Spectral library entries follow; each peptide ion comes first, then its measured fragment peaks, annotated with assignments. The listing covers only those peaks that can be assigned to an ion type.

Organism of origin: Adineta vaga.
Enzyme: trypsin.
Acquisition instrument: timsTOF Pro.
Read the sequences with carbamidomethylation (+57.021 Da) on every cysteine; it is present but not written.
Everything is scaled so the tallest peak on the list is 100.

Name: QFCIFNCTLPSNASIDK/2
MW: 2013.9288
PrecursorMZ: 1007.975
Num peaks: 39
248.139 4 a2
262.139 5 y2
276.135 3 b2
375.223 7 y3
418.157 3 b3-H2O
419.140 16 b3-NH3
421.192 5 FCI internal
422.148 2 FNC internal
436.166 21 b3
462.255 11 y4
531.240 5 b4-H2O
532.225 19 b4-NH3
533.293 7 y5
549.249 15 b4
647.337 8 y6
660.317 3 y12^2
679.290 9 b5-NH3
696.321 13 b5
734.366 9 y7
793.336 11 b6-NH3
810.362 12 b6
813.402 5 y8-H2O
814.403 7 y8-NH3
831.422 100 y8
870.410 5 y15^2
944.508 20 y9
953.364 7 b7-NH3
970.384 2 b7
998.969 28 parent-H2O^2
999.465 44 parent-NH3^2
1045.551 12 y10
1054.422 2 b8-NH3
1071.442 4 b8
1166.511 7 b9-H2O
1184.529 8 b9
1205.584 7 y11
1319.622 11 y12
1466.697 6 y13
1467.696 8 y13 13C
Probability correct: 0.99

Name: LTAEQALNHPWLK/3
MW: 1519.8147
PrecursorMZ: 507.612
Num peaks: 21
260.193 14 y2
268.167 9 b3-H2O
329.149 10 AEQ internal
400.181 18 AEQA internal
415.222 10 b4
534.285 8 HPWL internal
543.329 100 y4
545.294 14 y9-NH3^2
609.329 18 y10-H2O^2
653.847 20 y11^2
654.354 21 y11^2 13C
680.390 22 y5
695.861 8 y12-NH3^2
704.374 43 y12^2
709.395 10 b7-H2O
794.432 32 y6
907.516 57 y7
961.481 19 b9-NH3
978.557 45 y8
1089.586 15 y9-NH3
1106.615 10 y9
Probability correct: 0.99

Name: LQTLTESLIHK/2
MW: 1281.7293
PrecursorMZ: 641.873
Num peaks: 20
242.149 11 b2
284.171 11 y2
316.188 5 TLT internal
325.188 5 b3-H2O
326.169 10 b3-NH3
343.199 11 b3
397.260 15 y3
451.269 5 SLIH internal
512.299 8 y9-H2O^2
576.324 30 y10-H2O^2
576.814 6 y10-NH3^2
585.328 5 y10^2
597.377 18 y5
632.865 14 parent-H2O^2
726.420 23 y6
809.460 5 y7-H2O
827.461 68 y7
940.543 35 y8
1024.582 5 y9-NH3
1041.592 100 y9
Probability correct: 0.99